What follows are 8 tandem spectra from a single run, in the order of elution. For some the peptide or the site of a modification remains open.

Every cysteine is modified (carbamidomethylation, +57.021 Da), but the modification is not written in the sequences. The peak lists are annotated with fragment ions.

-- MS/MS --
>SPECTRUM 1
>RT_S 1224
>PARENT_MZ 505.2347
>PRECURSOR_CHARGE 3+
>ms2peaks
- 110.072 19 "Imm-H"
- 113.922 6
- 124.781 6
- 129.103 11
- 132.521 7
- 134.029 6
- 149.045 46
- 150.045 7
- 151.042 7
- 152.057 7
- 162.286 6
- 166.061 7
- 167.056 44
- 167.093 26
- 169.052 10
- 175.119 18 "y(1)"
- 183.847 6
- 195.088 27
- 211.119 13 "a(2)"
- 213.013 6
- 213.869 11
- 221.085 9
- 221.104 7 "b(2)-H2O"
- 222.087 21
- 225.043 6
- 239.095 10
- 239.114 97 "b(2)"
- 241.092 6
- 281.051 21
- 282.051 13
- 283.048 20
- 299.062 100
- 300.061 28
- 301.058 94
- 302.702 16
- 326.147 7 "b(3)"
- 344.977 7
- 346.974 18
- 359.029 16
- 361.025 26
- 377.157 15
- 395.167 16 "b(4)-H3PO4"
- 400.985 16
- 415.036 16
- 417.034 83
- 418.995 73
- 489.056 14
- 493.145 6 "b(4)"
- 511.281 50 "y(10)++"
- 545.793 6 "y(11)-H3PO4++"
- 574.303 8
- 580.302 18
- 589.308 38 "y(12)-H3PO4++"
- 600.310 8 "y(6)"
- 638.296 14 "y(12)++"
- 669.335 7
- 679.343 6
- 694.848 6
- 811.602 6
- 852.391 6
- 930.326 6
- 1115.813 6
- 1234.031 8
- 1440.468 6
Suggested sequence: THSS(ph)PPRAPSSPGR
Confidence: 0.90
Not ruled out: none
Bond coverage: 5 of 13; Protein: Hepatic and glial cell adhesion molecule (HEPACAM, Q14CZ8)

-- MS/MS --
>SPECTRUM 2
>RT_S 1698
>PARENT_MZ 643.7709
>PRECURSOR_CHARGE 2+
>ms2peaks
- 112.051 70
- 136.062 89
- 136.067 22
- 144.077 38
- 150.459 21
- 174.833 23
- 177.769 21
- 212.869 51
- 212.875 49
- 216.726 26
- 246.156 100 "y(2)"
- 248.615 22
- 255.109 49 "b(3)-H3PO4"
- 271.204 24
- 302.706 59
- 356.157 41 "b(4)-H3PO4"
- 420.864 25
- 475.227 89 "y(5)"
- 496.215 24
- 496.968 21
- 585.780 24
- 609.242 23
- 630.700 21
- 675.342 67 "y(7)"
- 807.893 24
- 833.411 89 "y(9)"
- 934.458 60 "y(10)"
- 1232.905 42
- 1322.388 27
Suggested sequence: GS(ph)QTGTSIGGDAR
Confidence: 0.90
Not ruled out: none
Bond coverage: 5 of 12; Protein: Synemin (SYNM, O15061)

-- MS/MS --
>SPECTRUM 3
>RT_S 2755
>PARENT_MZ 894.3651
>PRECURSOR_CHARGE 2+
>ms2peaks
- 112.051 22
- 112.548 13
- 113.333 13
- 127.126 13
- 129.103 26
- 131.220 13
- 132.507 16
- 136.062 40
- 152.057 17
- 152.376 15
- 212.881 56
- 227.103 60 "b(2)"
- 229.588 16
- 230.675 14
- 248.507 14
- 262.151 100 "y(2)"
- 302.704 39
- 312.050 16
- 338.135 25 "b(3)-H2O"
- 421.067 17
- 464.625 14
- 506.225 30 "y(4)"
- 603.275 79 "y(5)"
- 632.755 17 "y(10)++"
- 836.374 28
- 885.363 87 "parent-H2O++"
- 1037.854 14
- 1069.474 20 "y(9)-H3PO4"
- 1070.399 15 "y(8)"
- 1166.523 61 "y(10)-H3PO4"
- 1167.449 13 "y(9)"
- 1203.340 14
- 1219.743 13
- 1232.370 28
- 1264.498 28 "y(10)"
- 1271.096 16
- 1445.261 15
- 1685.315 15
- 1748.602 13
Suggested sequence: EPEPAPPYHS(ph)PEDSR
Confidence: 0.99
Not ruled out: none
Bond coverage: 7 of 14; Protein: Potassium voltage-gated channel subfamily KQT member 2 (KCNQ2, O43526)

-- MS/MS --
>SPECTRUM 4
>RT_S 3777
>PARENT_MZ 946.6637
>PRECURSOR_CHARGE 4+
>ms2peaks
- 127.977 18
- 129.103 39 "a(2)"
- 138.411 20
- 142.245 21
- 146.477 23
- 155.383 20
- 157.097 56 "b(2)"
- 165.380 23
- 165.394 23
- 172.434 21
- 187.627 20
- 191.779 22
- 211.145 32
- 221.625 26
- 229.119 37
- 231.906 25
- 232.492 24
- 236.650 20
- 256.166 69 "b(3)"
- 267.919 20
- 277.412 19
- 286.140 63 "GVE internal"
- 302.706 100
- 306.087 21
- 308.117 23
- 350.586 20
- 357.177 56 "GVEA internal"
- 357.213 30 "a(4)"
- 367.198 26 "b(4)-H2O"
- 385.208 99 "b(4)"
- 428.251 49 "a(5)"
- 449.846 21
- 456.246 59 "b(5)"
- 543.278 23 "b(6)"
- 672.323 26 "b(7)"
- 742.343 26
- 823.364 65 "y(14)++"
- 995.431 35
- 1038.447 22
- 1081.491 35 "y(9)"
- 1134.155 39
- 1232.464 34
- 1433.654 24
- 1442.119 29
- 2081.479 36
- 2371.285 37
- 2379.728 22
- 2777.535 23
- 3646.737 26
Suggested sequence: VGVEASEET(ph)PQTSSSSARPGTPSDHQSQEASQFER
Confidence: 0.25
Not ruled out: VGVEASEETPQTS(ph)SSSARPGTPSDHQSQEASQFER, probability 0.05; VGVEASEETPQTSS(ph)SSARPGTPSDHQSQEASQFER, probability 0.05; VGVEASEETPQTSSSSARPGT(ph)PSDHQSQEASQFER, probability 0.05
Localization is not certain.

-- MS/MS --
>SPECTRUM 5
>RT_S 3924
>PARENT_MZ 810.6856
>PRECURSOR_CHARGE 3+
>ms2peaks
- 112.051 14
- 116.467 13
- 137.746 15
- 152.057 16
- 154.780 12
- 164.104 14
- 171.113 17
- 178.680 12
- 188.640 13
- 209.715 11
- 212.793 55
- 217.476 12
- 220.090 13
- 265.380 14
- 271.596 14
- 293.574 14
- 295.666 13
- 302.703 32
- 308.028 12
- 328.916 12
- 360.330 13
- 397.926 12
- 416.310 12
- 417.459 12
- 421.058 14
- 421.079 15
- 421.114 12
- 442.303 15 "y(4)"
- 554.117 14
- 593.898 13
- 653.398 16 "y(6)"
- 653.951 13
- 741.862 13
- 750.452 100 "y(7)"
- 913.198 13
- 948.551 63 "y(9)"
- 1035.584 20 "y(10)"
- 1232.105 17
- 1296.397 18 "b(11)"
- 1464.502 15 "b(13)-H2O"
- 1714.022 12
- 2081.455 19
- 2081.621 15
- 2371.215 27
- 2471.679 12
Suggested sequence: S(ph)NSQSDSHDEEVSPTPPNPVVK
Confidence: 0.45
Not ruled out: SNS(ph)QSDSHDEEVSPTPPNPVVK, probability 0.20; SNSQS(ph)DSHDEEVSPTPPNPVVK, probability 0.15; SNSQSDS(ph)HDEEVSPTPPNPVVK, probability 0.10
Localization is not certain.
Protein: cAMP-dependent protein kinase type I-beta regulatory subunit (PRKAR1B, P31321)

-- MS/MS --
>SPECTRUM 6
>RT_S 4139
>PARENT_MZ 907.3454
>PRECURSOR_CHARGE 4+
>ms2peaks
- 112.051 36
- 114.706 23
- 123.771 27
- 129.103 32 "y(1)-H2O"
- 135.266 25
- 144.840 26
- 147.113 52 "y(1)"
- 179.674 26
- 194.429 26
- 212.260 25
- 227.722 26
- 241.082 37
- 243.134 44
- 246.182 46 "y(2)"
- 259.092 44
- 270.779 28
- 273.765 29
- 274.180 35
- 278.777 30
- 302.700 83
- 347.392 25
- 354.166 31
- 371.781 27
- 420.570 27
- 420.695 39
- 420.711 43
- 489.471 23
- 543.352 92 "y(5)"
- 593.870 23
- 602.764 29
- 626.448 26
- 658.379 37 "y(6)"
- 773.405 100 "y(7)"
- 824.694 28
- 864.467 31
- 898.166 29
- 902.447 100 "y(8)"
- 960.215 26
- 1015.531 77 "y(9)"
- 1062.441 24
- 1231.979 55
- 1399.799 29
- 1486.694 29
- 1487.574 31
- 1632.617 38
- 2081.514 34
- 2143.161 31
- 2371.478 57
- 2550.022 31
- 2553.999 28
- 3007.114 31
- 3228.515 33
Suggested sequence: VDEEDS(ph)DEESHHDEM(ox)SEQEEELEDDPTVVK
Confidence: 0.20
Not ruled out: VDEEDSDEESHHDEM(ox)S(ph)EQEEELEDDPTVVK, probability 0.20; VDEEDSDEES(ph)HHDEM(ox)SEQEEELEDDPTVVK, probability 0.20
Localization is not certain.

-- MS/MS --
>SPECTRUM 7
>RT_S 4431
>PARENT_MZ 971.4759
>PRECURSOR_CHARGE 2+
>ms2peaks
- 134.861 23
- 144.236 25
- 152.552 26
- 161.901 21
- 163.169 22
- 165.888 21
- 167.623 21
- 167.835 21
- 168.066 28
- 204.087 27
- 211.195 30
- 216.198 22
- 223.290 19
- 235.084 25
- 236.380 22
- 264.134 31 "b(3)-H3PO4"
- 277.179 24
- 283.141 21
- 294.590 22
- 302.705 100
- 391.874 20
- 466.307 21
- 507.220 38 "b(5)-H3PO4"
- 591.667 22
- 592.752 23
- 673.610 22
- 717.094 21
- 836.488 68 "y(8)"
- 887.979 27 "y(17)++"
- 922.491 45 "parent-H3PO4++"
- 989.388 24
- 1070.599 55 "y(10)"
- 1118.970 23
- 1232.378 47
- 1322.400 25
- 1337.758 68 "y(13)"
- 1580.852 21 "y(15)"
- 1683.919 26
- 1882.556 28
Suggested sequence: S(ph)PPDQPAVPHPPPSTPIK
Confidence: 0.90
Not ruled out: none
Bond coverage: 5 of 17; Protein: Alpha-adducin (ADD1, P35611)

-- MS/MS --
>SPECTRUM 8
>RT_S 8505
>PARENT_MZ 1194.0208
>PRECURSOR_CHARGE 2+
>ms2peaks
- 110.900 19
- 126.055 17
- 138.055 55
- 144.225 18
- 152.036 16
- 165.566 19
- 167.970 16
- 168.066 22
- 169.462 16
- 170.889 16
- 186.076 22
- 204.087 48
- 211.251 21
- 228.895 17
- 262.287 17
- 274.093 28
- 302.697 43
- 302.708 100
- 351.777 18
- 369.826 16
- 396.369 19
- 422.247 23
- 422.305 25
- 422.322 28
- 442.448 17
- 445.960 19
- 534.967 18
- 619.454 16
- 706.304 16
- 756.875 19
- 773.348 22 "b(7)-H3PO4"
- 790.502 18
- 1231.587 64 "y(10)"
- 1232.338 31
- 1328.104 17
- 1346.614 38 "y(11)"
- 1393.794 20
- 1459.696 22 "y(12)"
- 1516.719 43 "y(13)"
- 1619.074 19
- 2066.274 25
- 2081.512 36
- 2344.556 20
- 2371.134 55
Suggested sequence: EDQFS(ph)ALGLDPCLLEDELDK
Confidence: 0.60
Not ruled out: none

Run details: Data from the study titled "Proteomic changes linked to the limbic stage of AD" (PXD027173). The biological material was derived from Homo sapiens. Recorded for this sample: material: brain tissue, CA1 field of hippocampus; clinical group: Alzheimer's disease (Braak stage III-IV); extract: Fe(III)-IMAC phosphopeptide enrichment. Protein digestion was performed with trypsin. Fragment spectra were generated by HCD and measured on Q Exactive HF.